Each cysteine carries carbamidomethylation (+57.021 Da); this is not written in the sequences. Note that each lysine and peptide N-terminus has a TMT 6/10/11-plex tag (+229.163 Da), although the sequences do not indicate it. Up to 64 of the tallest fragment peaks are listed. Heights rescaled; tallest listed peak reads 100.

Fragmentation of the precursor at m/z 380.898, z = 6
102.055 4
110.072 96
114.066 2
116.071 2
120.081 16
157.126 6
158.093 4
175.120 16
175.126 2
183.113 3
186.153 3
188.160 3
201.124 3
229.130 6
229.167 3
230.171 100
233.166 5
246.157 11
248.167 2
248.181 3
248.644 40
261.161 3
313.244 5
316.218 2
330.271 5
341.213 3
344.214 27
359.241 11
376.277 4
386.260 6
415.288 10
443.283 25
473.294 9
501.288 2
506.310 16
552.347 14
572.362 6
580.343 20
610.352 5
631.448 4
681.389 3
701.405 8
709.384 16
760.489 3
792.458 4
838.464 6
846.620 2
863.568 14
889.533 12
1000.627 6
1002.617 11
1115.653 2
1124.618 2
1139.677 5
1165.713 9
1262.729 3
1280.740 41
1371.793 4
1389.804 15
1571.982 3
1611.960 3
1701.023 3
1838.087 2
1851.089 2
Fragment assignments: 175.120: y1 +R; 246.157: y2 +A; 359.241: y3 +I; 506.310: y4 +F; 863.568: y5 +K; 1000.627: y6 +H; 1115.653: y7 +D; 1571.982: y9 +VK; 1701.023: y10 +E; 1838.087: y11 +H; 344.214: b1 +N; 443.283: b2 +V; 580.343: b3 +H; 709.384: b4 +E; 1165.713: b6 +VK; 1280.740: b7 +D; 158.093: y1-NH3; 229.130: y2-NH3; 1262.729: b7-H2O; 316.218: a1; 415.288: a2; 552.347: a3; 681.389: a4; 233.166: int. FI-CO; 261.161: int. FI; 473.294: int. KD; 572.362: int. VKD; 610.352: int. KDH; 701.405: int. EVKD; 102.055: E immonium; 110.072: H immonium; 120.081: F immonium; 230.171: cleaved tag
Rank 1: NVHEVKDHKFIAR
Reliability: confident
Close rivals: none
Formula: C95[13C]12H173N26[15N]3O25 | Theoretical neutral mass: 2279.3471 Da | Intensity explained: 75% | Bond coverage: 11 of 12 | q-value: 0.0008 | From protein: Protein kinase C alpha type (PRKCA, P17252) | Measured neutral mass: 2279.344 Da | Residues the ladder does not order: V5-K6

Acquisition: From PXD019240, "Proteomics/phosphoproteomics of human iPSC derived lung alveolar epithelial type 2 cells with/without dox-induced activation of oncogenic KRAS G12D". Species sampled: Homo sapiens. Experimental condition: strain: iPSC line with NKX2-1 GFP and SFTPC tdTomato reporters; material: iPSC-derived alveolar epithelial type 2 cells; genotype: doxycycline-inducible KRAS G12D in AAVS1; extract: whole proteome; tmt mix: doxycycline vs vehicle. Enzyme: trypsin. MS/MS acquired on Q Exactive HF-X. These are deconvoluted peaks, so an ion of higher charge, the precursor included, can appear at its 1+ m/z.